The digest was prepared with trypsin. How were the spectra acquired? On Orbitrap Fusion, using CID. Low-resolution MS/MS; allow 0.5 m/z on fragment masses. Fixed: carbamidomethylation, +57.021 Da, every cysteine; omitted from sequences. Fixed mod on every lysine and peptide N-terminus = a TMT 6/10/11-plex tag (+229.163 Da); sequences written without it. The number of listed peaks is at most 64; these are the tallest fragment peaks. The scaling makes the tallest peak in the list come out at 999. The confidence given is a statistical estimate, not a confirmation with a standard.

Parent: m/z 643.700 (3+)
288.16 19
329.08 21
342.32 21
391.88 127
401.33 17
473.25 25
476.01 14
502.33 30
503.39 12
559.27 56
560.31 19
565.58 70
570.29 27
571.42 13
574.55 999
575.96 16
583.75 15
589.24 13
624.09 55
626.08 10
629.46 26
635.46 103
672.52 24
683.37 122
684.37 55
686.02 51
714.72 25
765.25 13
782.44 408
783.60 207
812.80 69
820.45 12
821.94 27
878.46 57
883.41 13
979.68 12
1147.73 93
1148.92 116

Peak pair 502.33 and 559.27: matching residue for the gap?
Difference 56.94, in line with glycine (G) (residue mass 57.02).

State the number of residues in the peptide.
16 amino acid residues.

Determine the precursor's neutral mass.
Mass (neutral) 1928.078 Da, computed as (m/z − 1.00728) × 3.

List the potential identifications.
GADPLVPACFIGTILR
Posterior probability: 99%

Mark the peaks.
y2 (288.16), y4 (502.33), y5 (559.27), y6 (672.52), y10 (1147.73), y10 2+ (574.55), y11 2+ (624.09), b3 (473.25), b4 (570.29), b5 (683.37), b5 2+ (342.32), b6 (782.44), b6 2+ (391.88), b10 2+ (629.46), b11 2+ (686.02), b15 2+ (878.46), y4 isotope (503.39), y5 isotope (560.31), b4 isotope (571.42), b5 isotope (684.37), b6 isotope (783.60)

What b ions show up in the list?
b3, b4, b5, b6, b10, b11 and b15.